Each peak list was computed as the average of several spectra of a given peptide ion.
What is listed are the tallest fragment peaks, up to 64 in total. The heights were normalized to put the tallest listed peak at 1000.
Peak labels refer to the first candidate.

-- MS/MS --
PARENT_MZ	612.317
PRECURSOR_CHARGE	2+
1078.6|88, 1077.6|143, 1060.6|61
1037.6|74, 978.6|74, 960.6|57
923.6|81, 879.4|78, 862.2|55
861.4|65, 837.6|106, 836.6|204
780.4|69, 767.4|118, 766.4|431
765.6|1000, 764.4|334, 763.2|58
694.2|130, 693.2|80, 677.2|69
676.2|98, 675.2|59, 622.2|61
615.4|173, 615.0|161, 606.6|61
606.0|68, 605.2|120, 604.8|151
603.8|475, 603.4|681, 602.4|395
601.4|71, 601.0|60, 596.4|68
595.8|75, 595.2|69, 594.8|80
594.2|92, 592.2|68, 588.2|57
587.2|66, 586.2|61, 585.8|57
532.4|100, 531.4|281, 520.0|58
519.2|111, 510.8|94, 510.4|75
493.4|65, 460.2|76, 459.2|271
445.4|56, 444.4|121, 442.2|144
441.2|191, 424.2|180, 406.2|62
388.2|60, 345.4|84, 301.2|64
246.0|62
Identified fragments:
y7	765.6
precursor-H2O^2+	603.4
y7 iso1	766.4
y6	602.4
y5	531.4
b5	459.2
y8	836.6
b5-H2O	441.2
b11	1077.6
y4	444.4
b6-NH3	605.2
y8 iso1	837.6
y5 iso1	532.4
b11 iso1	1078.6
y3	345.4
y9	923.6
b9	879.4
b5 iso1	460.2
b10	978.6
y10	1037.6
b8	780.4
b9-H2O	861.4
b3	301.2
b11-NH3	1060.6
b6	622.2
b4	388.2
b10-H2O	960.6
Interpretation: GENSAYASVVVK
Confidence: 99%
Mods: none; Backbone bonds with an ion: 10 of 11; Order not fixed by the main ion series: G1-E2

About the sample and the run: Sample source (organism): Danio rerio. The experiment used CID for fragmentation. Fragments were measured at unit resolution, so match them within 0.5 m/z.